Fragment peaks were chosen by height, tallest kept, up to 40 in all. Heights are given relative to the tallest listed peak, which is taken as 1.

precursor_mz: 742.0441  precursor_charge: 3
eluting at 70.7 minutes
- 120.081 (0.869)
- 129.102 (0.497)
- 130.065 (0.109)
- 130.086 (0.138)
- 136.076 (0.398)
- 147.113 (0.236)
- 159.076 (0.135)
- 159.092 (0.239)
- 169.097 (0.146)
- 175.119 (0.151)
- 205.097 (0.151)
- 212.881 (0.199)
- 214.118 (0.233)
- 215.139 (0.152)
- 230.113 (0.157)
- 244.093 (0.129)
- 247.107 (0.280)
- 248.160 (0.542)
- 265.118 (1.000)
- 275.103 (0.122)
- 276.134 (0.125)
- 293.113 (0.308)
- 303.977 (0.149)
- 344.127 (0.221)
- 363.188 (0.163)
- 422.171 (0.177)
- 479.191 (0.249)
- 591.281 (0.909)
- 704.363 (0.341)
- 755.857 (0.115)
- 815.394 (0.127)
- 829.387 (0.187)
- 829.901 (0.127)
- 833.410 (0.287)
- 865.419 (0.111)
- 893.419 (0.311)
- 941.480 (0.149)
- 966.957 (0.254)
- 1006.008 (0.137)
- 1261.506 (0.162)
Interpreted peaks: none made
Proposed sequence: not identified

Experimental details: The specimen is from Homo sapiens. Conditions of this sample: run type: blank. The digest was prepared with trypsin. The spectra come from Q Exactive HF, and fragmentation was by HCD.